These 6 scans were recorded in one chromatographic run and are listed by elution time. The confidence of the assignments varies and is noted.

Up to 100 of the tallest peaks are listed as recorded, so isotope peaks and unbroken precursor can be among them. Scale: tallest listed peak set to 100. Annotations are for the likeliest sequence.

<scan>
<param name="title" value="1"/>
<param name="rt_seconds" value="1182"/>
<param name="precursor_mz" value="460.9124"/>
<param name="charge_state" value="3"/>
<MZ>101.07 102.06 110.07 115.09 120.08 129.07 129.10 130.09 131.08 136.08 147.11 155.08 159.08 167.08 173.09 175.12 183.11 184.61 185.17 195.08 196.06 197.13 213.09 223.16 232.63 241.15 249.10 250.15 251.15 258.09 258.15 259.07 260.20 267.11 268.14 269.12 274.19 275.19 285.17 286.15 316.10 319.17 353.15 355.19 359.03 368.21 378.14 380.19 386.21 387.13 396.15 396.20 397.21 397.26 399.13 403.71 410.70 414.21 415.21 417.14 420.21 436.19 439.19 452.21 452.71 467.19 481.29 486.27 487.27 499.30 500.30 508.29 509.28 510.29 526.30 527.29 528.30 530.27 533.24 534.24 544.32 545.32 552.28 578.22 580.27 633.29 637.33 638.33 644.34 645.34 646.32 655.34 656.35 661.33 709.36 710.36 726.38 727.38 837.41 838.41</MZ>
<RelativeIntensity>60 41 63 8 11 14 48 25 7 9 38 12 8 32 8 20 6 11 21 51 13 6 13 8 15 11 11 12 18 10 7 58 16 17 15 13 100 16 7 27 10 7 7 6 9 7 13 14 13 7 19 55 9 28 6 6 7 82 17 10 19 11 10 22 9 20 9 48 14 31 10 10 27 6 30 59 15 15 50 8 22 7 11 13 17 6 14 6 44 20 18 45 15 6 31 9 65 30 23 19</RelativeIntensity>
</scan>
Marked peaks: y1 +K 147.11 | y2 +L 260.20 | y3 +H 397.26 | y4 +E 526.30 | b2 +ER 286.15 | b3 +Q 414.21 | b4 +L 527.29 | y1-H2O 129.10 | y1-NH3 130.09 | y4-H2O 508.29 | b2-H2O 268.14 | b2-NH3 269.12 | b3-H2O 396.20 | b4-H2O 509.28 | b5-H2O++ 319.17 | b6-NH3 709.36 | b6-NH3++ 355.19 | a1 102.06 | a3 386.21 | a4 499.30 | int. EEH-H2O 378.14 | int. EHL 380.19 | int. EEH 396.15 | int. AEEH 467.19 | immonium Q 101.07 | immonium H 110.07 | b3-H2O iso1 397.21 | b3 iso1 415.21 | a4 iso1 500.30 | b4-H2O iso1 510.29 | b4 iso1 528.30 | b6-NH3 iso1 710.36
Top hit: ERQLQAEEHLK
Est. probability: 99%
Competing matches: none found
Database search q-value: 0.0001
Organism: Sparus aurata

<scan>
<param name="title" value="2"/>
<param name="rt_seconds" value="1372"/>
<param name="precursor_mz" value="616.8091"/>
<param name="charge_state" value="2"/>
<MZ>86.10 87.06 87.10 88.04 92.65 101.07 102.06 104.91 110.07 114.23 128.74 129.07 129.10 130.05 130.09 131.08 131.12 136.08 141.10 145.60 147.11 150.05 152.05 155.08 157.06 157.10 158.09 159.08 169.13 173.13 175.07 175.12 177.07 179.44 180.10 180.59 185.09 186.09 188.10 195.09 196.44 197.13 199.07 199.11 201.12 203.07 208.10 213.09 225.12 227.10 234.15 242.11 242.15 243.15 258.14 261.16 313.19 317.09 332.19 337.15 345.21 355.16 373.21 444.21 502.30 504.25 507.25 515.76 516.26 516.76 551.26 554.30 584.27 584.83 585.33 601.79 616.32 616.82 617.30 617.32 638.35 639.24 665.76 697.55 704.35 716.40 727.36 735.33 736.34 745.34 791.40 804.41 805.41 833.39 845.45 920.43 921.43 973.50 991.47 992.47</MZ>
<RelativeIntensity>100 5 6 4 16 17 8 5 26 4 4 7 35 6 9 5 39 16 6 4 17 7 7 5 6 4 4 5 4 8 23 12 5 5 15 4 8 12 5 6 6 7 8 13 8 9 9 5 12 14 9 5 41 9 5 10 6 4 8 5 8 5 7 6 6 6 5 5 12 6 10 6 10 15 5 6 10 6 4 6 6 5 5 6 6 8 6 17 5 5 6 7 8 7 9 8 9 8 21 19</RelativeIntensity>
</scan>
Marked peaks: y1 +K 147.11 | y2 +N 261.16 | y4 +LQ 502.30 | y6 +SD 704.35 | y7 +E 833.39 | y8 +S 920.43 | y9 +A 991.47 | b2 +LQ 242.15 | b3 +A 313.19 | y1-H2O 129.10 | y1-NH3 130.09 | y10-H2O++ 551.26 | b2-NH3 225.12 | int. SDLQ 444.21 | immonium L/I 86.10 | immonium N 87.06 | immonium D 88.04 | immonium Q 101.07 | immonium E 102.06 | immonium L/I iso1 87.10 | b2 iso1 243.15 | y8 iso1 921.43 | y9 iso1 992.47
Top hit: LQASESDLQNK
Est. probability: 99%
Competing matches: none found
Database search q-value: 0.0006
Organism: Sparus aurata

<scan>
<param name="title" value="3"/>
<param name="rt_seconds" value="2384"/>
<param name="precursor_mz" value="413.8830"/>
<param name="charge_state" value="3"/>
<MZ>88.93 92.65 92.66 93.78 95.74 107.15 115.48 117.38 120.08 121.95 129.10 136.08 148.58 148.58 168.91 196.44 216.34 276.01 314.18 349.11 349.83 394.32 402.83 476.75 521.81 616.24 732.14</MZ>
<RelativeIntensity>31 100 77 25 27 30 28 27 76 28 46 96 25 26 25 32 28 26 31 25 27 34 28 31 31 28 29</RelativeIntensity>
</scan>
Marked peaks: b2++ +KK 129.10 | immonium F 120.08
Top hit: KKVGNVC[Carbamidomethyl]FC[Carbamidomethyl]K
Est. probability: 60%
Competing matches: none found

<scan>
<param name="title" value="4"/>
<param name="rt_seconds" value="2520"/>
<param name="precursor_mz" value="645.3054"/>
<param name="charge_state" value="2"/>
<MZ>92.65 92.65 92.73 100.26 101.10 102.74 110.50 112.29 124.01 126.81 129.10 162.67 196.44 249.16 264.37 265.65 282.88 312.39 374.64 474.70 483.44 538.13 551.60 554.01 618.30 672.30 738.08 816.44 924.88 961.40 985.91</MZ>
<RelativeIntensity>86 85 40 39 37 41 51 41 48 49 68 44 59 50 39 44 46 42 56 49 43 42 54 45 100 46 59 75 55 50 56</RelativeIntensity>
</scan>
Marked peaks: y5 618.30 | y7 +VV 816.44 | b6 672.30
Top hit: DNPM[Oxidation]VVPVC[Carbamidomethyl]SR
Est. probability: 60%
Competing matches: none found

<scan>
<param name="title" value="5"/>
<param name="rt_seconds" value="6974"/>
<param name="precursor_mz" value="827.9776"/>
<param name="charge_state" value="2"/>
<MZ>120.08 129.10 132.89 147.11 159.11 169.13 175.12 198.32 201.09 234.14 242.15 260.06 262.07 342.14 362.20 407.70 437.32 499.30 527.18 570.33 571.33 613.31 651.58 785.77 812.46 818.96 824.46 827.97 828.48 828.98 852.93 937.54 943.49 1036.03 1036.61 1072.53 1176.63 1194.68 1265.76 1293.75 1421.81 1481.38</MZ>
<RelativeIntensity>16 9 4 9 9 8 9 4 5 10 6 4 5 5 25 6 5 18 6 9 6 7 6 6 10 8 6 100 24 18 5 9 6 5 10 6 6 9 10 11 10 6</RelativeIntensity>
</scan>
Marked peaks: y1 +K 147.11 | y2 +S 234.14 | y4 +GA 362.20 | b8 824.46 | b9 +I 937.54 | b10 +V 1036.61 | b12 +SA 1194.68 | b13 +V 1293.75 | b15 +GA 1421.81 | y1-H2O 129.10 | precursor-H2O++ 818.96 | precursor++ 827.97 | precursor++ iso1 828.48 | precursor++ iso2 828.98
Top hit: TGPGLRELIVSAVGASK
Est. probability: 90%
Competing matches: none found
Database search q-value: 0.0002
Organism: Sparus aurata

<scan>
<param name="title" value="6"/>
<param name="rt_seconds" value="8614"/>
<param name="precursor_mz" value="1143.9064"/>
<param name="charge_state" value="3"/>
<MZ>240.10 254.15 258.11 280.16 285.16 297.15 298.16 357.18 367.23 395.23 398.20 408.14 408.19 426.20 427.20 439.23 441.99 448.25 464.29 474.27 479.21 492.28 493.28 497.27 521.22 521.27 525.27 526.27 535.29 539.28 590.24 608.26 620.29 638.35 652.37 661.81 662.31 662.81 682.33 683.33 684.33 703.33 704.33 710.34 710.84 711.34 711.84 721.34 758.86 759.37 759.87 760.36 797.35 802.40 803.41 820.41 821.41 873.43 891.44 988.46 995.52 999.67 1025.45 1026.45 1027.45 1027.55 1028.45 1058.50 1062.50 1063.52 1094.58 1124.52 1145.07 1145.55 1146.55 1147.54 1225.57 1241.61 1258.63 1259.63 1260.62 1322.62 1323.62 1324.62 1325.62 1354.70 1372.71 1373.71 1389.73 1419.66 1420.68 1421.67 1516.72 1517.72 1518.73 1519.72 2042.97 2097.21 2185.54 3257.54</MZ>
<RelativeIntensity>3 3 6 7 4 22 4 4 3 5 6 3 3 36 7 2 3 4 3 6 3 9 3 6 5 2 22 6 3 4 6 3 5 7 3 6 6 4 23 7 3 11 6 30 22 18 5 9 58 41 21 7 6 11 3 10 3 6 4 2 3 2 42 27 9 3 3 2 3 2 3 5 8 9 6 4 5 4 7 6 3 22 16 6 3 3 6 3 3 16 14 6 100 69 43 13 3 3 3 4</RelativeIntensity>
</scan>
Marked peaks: y5 682.33 | y6 +D 797.35 | y8 +PM 1025.45 | y9 +V 1124.52 | y10 +T 1225.57 | y11 +P 1322.62 | y11++ 661.81 | y12 +P 1419.66 | y12++ 710.34 | y13 +P 1516.72 | y13++ 758.86 | b4 479.21 | b5 +E 608.26 | b6 +L 721.34 | b7 +V 820.41 | b8 +A 891.44 | b10 +NG 1062.50 | b13 +TII 1389.73 | b5-H2O 590.24 | b6-H2O 703.33 | b7-H2O 802.40 | b8-H2O 873.43 | b9-NH3 988.46 | b12-H2O 1258.63 | int. QE-H2O 240.10 | int. QE 258.11 | int. VAN 285.16 | int. PAQ 297.15 | int. QEV 357.18 | int. PPTV 395.23 | int. YDE 408.14 | int. PAQE 426.20 | int. PPPTV 492.28 | int. YDEL 521.22 | int. PAQEV 525.27 | int. PTVPM 526.27 | int. PAQ iso1 298.16 | int. PAQE iso1 427.20 | int. PPPTV iso1 493.28 | y11++ iso1 662.31 | y11++ iso2 662.81 | y5 iso1 683.33 | y5 iso2 684.33 | b6-H2O iso1 704.33 | y12++ iso1 710.84 | y12++ iso2 711.34 | y12++ iso3 711.84 | y13++ iso1 759.37 | y13++ iso2 759.87 | y13++ iso3 760.36 | b7-H2O iso1 803.41 | b7 iso1 821.41 | y8 iso1 1026.45 | y8 iso2 1027.45 | y8 iso3 1028.45 | y11 iso1 1323.62 | y11 iso2 1324.62 | y11 iso3 1325.62 | y12 iso1 1420.68 | y12 iso2 1421.67 | y13 iso1 1517.72 | y13 iso2 1518.73 | y13 iso3 1519.72
Top hit: TVYDELVANGTIIPAQEVPPPTVPMDYSWAR
Est. probability: 99%
Competing matches: none found
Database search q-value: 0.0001
Organism: Sparus aurata

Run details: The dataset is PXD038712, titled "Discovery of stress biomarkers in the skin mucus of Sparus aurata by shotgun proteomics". Sample organism: Sparus aurata. Recorded for this sample: material: skin mucus; treatment: hypoxia. The protease here was trypsin. Acquisition instrument: Q Exactive.